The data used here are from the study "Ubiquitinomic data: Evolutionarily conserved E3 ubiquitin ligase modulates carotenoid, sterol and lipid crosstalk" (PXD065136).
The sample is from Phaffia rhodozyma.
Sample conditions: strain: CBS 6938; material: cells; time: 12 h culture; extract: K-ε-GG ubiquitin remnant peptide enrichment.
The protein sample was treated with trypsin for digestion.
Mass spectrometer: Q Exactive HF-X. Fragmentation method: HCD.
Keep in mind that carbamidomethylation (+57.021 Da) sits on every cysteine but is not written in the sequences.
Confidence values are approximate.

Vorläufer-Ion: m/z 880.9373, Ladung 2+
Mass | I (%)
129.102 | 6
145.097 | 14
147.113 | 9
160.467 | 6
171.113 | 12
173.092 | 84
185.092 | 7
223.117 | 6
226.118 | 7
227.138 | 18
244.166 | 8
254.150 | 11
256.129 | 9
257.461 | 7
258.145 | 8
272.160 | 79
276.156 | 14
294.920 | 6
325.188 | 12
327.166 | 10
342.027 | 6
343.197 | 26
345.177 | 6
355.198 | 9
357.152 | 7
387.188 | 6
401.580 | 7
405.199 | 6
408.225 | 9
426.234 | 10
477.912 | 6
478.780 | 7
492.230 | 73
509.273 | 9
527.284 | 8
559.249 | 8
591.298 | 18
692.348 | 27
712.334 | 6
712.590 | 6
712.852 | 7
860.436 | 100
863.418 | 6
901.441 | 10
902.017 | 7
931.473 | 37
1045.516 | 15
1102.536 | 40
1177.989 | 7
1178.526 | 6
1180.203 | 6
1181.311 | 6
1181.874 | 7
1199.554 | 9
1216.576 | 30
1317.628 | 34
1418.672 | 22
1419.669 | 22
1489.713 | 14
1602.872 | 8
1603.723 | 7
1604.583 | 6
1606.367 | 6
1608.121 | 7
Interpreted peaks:
147.113	y1 +K
276.156	y2 +E
405.199	y3 +E
492.230	y4 +S
591.298	y5 +V
692.348	y6 +T
860.436	y8 +PA
931.473	y9 +A
1045.516	y10 +N
1102.536	y11 +G
1216.576	y12 +N
1317.628	y13 +T
1418.672	y14 +T
1489.713	y15 +A
173.092	b2 +TA
272.160	b3 +V
343.197	b4 +A
901.441	b10
129.102	y1-H2O
258.145	y2-H2O
387.188	y3-H2O
1199.554	y12-NH3
254.150	b3-H2O
325.188	b4-H2O
426.234	b5-H2O
527.284	b6-H2O
145.097	a2
244.166	a3
171.113	int AV
357.152	int NGNA
1419.669	y14 iso1
Proposed sequence: TAVATTNGNAPATVSEEK, probability 99%
Modifications: none; Theoretical neutral mass: 1759.8588 Da; Bond coverage: 15 of 17; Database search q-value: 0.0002; Precursor neutral mass: 1759.860 Da; Residues whose order the peaks leave open: T1-A2, P11-A12